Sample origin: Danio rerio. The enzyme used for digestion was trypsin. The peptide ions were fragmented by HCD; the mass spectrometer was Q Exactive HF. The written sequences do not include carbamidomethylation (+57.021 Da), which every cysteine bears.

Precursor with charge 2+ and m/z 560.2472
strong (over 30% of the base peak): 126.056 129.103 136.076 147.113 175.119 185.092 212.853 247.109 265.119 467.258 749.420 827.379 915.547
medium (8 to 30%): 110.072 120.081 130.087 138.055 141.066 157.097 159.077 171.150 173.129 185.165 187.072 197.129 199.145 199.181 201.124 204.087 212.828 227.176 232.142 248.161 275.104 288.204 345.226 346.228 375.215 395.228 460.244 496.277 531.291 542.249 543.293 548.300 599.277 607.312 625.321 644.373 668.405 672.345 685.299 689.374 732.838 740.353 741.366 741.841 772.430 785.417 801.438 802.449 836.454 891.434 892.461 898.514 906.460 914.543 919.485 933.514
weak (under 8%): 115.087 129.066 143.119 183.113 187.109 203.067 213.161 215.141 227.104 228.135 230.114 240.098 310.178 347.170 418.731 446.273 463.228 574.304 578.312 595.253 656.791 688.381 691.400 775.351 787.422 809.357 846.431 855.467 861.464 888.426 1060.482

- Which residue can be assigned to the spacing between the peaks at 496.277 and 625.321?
  For a gap of 129.044, the match is glutamate (E), with residue mass 129.043.

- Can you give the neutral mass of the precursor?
  1118.480 Da = 2 × (m/z − 1.00728).

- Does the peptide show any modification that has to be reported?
  No modification to report.

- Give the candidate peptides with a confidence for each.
  * EYSDETFTK | 99%

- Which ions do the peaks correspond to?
  * 147.113 = y1+
* 248.161 = y2+
* 395.228 = y3+
* 496.277 = y4+
* 625.321 = y5+
* 740.353 = y6+
* 827.379 = y7+
* 129.103 = y1-H2O+
* 130.087 = y1-NH3+
* 607.312 = y5-H2O+
* 275.104 = b2-H2O+
* 265.119 = a2+
* 120.081 = immonium F
* 136.076 = immonium Y